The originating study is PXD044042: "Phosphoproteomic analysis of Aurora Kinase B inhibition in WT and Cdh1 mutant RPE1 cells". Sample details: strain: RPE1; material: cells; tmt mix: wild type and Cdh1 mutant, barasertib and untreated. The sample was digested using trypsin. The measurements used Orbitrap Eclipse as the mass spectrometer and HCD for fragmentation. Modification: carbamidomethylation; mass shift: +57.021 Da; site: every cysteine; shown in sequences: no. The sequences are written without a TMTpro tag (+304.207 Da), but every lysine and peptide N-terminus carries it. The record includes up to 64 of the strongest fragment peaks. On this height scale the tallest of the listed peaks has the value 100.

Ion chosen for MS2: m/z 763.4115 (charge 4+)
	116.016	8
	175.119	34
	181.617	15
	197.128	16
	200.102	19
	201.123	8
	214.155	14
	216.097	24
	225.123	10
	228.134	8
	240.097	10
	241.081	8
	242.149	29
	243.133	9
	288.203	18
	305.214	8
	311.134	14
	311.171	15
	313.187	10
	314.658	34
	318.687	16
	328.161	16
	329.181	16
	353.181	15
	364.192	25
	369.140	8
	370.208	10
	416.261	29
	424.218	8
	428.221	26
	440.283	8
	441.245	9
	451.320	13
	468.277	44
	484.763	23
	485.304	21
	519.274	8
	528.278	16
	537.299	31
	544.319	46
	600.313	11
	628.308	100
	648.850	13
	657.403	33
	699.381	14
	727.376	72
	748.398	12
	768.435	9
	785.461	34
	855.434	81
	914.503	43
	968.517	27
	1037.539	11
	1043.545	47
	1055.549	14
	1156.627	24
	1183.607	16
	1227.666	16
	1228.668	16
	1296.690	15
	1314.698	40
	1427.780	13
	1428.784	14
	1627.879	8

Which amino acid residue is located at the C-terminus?
It is arginine (R).

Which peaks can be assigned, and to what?
175.119 = y_1, 288.203 = y_2, 416.261 = y_3, 544.319 = y_4, 657.403 = y_5, 785.461 = y_6, 914.503 = y_7, 1043.545 = y_8, 1156.627 = y_9, 1227.666 = y_10, 1314.698 = y_11, 1427.780 = y_12, 468.277 = b_1, 628.308 = b_2, 727.376 = b_3, 855.434 = b_4, 968.517 = b_5, 1055.549 = b_6, 1183.607 = b_7, 1296.690 = b_8, 768.435 = y_6-NH3, 648.850 = y_11-H2O++, 1037.539 = b_6-H2O, 440.283 = a_1, 600.313 = a_2, 699.381 = a_3, 200.102 = int(QA), 201.123 = int(LS), 214.155 = int(QL-CO), 216.097 = int(SQ), 225.123 = int(LE-H2O), 228.134 = int(VQ), 242.149 = int(QL), 243.133 = int(LE), 311.171 = int(QLS-H2O), 313.187 = int(IQA), 328.161 = int(QAQ), 329.181 = int(QLS), 370.208 = int(QIQ), 441.245 = int(QIQA), 305.214 = tag ion, 1228.668 = y_10 isotope, 1428.784 = y_12 isotope

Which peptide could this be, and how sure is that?
YCVQLSQIQAQISALEEQLQQIR
Conf.: very high

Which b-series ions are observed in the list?
b1, b2, b3, b4, b5, b6, b7 and b8.